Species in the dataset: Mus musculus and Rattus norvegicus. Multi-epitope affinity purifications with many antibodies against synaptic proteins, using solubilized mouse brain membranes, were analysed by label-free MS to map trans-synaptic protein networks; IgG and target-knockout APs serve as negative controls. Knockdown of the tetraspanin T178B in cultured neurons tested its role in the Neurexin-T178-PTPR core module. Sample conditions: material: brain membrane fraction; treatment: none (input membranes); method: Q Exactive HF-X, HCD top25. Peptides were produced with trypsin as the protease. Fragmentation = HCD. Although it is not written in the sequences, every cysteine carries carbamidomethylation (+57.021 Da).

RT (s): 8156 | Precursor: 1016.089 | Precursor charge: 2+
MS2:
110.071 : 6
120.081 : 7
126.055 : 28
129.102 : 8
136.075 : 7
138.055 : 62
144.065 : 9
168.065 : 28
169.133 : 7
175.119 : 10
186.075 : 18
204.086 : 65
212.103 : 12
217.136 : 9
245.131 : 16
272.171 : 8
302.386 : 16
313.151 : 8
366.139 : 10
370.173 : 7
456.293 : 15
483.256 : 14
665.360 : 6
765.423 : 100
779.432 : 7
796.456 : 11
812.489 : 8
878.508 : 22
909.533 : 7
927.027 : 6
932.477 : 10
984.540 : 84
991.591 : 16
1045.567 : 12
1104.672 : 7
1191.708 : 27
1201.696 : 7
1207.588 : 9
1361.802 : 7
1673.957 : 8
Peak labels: 175.119 is y1; 272.171 is y2; 456.293 is y4; 765.423 is y7; 878.508 is y8; 991.591 is y9; 1104.672 is y10; 1191.708 is y11; 1361.802 is y13; 1673.957 is y16; 245.131 is b2; 217.136 is a2; 313.151 is internal PNT; 370.173 is internal PNTG; 483.256 is internal PNTGI
Top hit: LMIPNTGISLLIPPDAIPR - 0.99
Calculated monoisotopic mass: 2030.1598 Da | Bonds covered: 11 of 18 | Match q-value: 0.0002 | Residues whose order the peaks leave open: L1-M2, P4-T6, G7-I8, P13-D15, A16-I17